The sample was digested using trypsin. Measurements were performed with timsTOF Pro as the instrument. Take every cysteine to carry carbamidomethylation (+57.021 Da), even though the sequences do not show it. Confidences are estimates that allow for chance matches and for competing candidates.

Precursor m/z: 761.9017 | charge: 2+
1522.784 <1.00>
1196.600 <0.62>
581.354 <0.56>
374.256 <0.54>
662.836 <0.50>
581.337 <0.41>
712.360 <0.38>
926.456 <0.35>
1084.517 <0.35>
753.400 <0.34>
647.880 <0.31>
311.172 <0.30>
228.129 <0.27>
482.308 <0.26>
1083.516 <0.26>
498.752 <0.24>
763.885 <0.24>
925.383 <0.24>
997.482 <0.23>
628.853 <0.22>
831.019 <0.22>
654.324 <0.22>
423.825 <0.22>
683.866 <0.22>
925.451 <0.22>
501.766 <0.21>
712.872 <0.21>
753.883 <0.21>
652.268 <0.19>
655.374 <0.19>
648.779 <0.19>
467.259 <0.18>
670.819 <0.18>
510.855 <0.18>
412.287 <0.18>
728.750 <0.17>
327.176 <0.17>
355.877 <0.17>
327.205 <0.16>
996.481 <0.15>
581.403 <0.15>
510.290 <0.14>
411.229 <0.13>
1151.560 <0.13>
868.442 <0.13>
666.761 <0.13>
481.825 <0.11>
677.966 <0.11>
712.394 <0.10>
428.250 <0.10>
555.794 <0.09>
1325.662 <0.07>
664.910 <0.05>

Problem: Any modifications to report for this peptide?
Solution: Nope.

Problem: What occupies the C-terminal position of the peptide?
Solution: Arginine (R).

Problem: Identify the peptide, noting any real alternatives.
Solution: VVQLSAGDGDAHVVR - high, 99%

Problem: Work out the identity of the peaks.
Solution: 581.354 = y5 | 753.400 = y7 +GD | 868.442 = y8 +D | 925.451 = y9 +G | 996.481 = y10 +A | 498.752 = y10(2+) | 1083.516 = y11 +S | 1196.600 = y12 +L | 662.836 = y13(2+) +Q | 712.360 = y14(2+) +V | 327.205 = b3 +VVQ | 655.374 = b7 | 654.324 = y13-NH3(2+) | 510.290 = b5-NH3 | 581.337 = b6-NH3 | 428.250 = internal-VQLS | 1084.517 = y11 iso1

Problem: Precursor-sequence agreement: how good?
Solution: Calculated m/z 761.9023 implies an error of -0.7 ppm.

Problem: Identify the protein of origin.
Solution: Ribonuclease D (CCNA_03717, A0A0H3CFR3), residues 39 to 53.